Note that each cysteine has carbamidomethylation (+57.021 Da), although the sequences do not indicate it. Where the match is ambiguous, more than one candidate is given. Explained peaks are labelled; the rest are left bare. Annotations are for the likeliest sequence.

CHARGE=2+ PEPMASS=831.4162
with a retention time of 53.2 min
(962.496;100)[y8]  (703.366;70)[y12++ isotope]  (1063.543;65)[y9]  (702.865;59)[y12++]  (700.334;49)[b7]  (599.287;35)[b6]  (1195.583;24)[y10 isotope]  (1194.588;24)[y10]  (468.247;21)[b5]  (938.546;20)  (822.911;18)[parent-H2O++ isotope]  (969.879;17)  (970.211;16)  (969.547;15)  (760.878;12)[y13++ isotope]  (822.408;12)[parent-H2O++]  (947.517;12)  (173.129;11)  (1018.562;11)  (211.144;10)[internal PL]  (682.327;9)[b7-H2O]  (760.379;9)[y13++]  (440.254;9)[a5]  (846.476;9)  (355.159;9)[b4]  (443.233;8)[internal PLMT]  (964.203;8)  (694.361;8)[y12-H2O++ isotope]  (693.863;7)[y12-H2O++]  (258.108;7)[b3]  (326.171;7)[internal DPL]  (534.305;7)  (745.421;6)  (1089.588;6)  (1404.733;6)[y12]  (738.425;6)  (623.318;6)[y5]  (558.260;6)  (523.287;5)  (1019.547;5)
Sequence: AADPLMTPELADVYR (almost certain)
Theoretical neutral mass: 1660.8131 Da | Error: +2.9 ppm | Explained intensity: 78% | Backbone bonds with an ion: 7 of 14 | Organism: Homo sapiens | Observed mass: 1660.818 Da | Residues the ladder does not order: P8-L10, A11-R15

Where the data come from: Species sampled: Homo sapiens. Peptide fragmentation: HCD.